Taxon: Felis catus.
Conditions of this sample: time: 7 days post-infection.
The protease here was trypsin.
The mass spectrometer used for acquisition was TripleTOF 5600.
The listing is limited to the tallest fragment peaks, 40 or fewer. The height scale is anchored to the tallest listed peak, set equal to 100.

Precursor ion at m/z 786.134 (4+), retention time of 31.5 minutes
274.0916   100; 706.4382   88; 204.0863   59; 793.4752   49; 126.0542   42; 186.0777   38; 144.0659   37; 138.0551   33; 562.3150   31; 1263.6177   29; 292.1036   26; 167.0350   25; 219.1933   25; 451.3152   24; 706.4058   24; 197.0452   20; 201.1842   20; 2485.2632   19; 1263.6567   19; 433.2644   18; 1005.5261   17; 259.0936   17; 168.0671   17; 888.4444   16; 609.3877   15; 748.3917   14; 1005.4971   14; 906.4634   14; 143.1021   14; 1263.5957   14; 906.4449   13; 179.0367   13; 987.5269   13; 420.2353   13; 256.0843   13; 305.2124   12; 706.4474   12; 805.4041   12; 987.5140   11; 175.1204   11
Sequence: [iTRAQ8plex]-QEWGTVEEVSGSVSPGTK[iTRAQ8plex] with O-linked sugar of composition HexNAc1Hex1NeuAc1 (+656.228 Da); the site is not settled
Reliability: 90%
Could also be: none close
Peaks accounted for:
274.0916 → ox NeuAc-H2O
706.4382 → y4
204.0863 → ox HexNAc
793.4752 → y5
186.0777 → ox HexNAc-H2O
144.0659 → ox HexNAc fragment
138.0551 → ox HexNAc fragment
562.3150 → b2
1263.6177 → b8
292.1036 → ox NeuAc
451.3152 → y1
2485.2632 → Y0
433.2644 → b1
1005.5261 → b6
259.0936 → internal-EE
168.0671 → ox HexNAc-2H2O
888.4444 → b5-H2O
609.3877 → y3
748.3917 → b3
906.4634 → b5
305.2124 → tag ion
805.4041 → b4
987.5140 → b6-H2O